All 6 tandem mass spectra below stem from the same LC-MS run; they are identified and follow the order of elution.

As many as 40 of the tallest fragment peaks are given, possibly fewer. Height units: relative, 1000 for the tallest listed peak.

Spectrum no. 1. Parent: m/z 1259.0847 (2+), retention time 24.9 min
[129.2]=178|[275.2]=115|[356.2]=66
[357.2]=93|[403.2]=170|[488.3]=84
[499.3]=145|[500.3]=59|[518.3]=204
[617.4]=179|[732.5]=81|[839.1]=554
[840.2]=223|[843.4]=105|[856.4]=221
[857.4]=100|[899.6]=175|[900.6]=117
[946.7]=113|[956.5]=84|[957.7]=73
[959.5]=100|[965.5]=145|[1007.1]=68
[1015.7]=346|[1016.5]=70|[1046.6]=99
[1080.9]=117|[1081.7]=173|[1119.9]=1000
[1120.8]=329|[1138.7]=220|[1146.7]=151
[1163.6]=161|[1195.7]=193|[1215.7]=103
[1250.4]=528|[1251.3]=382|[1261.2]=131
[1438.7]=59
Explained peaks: parent-H2O 2+ (1250.4) | y17 2+ (1015.7) | y19 2+ (1138.7) | y4 (518.3) | b10-H2O (1195.7) | y5 (617.4) | y1-H2O (129.2) | y18 2+ (1080.9) | y2 (275.2) | b7 (843.4) | y9 (1046.6) | b3 (357.2) | b4 (488.3) | b8 (956.5) | y6 (732.5)
Suggested sequence: IKDMPEELQEEEGQEDVNEKK (0.99)
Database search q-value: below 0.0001; Measured neutral mass: 2516.155 Da; Order taken from the database: I1-K2, P5-E7, Q9-E12, G13-E15, N18-E19

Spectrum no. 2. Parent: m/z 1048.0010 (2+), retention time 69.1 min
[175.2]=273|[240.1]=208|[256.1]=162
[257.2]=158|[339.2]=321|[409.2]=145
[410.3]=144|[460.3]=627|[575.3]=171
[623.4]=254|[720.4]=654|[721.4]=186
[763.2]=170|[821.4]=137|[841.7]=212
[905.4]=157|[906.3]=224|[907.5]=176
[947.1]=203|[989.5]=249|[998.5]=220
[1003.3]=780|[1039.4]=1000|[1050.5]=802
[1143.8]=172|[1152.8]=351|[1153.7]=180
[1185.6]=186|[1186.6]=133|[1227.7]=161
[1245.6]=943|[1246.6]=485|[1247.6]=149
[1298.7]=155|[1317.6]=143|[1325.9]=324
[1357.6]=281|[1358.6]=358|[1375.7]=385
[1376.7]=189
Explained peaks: parent-H2O 2+ (1039.4) | b6 (720.4) | y4 (460.3) | y13 (1375.7) | y13-H2O (1357.6) | y1 (175.2) | y9 (989.5) | y13 isotope (1376.7) | b6 isotope (721.4) | b11-H2O (1185.6) | y5 (575.3) | b7 (821.4)
Suggested sequence: RFGMLDTIDGPGMEDTALR (0.90)
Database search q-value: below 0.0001; Measured neutral mass: 2093.987 Da; Order taken from the database: R1-D6, I8-G10, P11-E14, T16-L18

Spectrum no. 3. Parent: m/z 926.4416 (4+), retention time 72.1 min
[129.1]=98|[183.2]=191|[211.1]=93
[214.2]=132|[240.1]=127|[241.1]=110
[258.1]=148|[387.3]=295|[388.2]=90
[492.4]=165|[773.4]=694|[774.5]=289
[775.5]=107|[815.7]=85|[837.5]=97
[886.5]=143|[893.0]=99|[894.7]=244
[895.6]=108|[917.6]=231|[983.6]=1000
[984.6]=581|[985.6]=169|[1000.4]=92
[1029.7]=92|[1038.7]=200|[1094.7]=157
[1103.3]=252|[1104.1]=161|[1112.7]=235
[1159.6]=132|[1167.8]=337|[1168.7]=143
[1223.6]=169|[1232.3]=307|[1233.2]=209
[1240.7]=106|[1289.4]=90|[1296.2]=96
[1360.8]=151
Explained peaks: y9 (983.6) | y7 (773.4) | y9 isotope (984.6) | b19 2+ (1167.8) | b20 2+ (1232.3) | y7 2+ (387.3) | y7 isotope (774.5) | b18 2+ (1103.3) | y10 (1112.7) | b17 2+ (1038.7) | y11-NH3 or b20-NH3 2+ (1223.6) | y9 2+ (492.4) | b22 2+ (1360.8) | y8 (886.5) | b2 (214.2) | y11 (1240.7) | y1-H2O (129.1) | b21 2+ (1296.2) | b17-H2O 2+ (1029.7)
Suggested sequence: VNTTEEENFKQHYIDLNEEEQEPLPAELCLK (0.90)
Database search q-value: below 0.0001; Measured neutral mass: 3701.737 Da; Order taken from the database: V1-N2, T3-N17, P25-K31

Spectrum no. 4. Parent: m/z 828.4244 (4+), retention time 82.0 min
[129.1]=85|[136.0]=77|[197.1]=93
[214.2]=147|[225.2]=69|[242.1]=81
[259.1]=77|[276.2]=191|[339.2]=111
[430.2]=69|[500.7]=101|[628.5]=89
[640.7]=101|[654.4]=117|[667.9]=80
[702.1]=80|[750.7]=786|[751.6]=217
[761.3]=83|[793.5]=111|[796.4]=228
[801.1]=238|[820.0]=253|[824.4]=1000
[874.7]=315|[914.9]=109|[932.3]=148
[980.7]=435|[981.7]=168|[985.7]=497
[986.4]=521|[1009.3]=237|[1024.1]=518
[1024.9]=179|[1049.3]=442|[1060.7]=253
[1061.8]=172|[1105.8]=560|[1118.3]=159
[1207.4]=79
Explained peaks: y14 2+ (750.7) | y29 3+ (1024.1) | y28 3+ (985.7) | y18 2+ (980.7) | y16 2+ (874.7) | y20 2+ (1060.7) | y15 2+ (801.1) | y19 2+ (1009.3) | y7-NH3 or y23-H2O 3+ (796.4) | y17 2+ (932.3) | a2 (214.2) | y18 3+ (654.4) | b7-NH3 (793.5) | b3-H2O (339.2) | b2 (242.1) | y13 2+ (702.1) | b2-NH3 (225.2)
Suggested sequence: QLDPSRLPGINCGPDFTPSFANLGRPALSNR (0.90)
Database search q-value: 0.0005; Measured neutral mass: 3309.668 Da; Order taken from the database: Q1-L2, P4-N11, S19-R31

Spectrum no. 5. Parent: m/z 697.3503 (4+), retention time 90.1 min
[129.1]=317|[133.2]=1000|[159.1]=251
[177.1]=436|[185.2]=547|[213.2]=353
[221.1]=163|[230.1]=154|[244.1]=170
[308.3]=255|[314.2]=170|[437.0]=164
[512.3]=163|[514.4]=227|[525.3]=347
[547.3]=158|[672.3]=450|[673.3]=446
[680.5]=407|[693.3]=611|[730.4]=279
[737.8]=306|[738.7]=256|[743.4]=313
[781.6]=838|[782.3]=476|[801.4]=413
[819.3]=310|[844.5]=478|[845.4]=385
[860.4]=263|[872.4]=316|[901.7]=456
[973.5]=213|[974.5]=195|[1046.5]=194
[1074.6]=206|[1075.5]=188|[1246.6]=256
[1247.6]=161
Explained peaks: b16 2+ (901.7) | y7 (801.4) | y8 (872.4) | y6 (730.4) | b8 (860.4) | b11 (1246.6) | y5 2+ (308.3) | immonium W (159.1) | y14 3+ (514.4) | b9 (1046.5) | y2-H2O (244.1) | y8 2+ (437.0) | y4 (512.3) | b11 isotope (1247.6) | b5 (547.3)
Suggested sequence: (-17.03)-QQLGHIEAWAEKQGLELAADCHLSR (0.90)
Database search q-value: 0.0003; Measured neutral mass: 2785.372 Da; Order taken from the database: Q1-H5, I6-A8, A10-E11, K12-E16, H22-R25

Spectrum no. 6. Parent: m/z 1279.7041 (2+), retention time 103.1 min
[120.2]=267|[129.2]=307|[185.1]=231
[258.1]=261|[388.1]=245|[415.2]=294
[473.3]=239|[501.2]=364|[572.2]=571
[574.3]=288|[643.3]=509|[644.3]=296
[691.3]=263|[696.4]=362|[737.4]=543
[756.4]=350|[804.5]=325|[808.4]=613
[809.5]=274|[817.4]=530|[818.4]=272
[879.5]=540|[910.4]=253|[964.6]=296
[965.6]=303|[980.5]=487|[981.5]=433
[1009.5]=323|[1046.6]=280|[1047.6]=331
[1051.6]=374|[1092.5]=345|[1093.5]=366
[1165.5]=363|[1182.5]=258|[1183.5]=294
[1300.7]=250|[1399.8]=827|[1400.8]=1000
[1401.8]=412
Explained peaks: y13 (1399.8) | b7 (804.5) | b4 (415.2) | y5 (574.3) | b9 (1046.6) | b6 (691.3)
Suggested sequence: EDAVLYLLEIPKGETVTILAQSR (0.90)
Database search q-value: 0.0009; Measured neutral mass: 2557.394 Da; Order taken from the database: E1-V4, L5-Y6, L8-E9, P11-I18, L19-R23

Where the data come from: The biological source of the sample is Mus musculus. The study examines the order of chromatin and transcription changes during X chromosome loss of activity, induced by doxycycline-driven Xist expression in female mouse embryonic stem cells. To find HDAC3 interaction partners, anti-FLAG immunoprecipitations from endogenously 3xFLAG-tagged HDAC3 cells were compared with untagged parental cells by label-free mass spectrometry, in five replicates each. Experimental condition: strain: TX1072 female embryonic stem cell line or derived clone; material: embryonic stem cell nuclear extract; extract: anti-FLAG immunoprecipitation, on-bead digest. The enzyme used for digestion was trypsin. Spectra from Orbitrap Fusion, fragmentation method HCD. Fragments were measured at unit resolution, so match them within 0.5 m/z.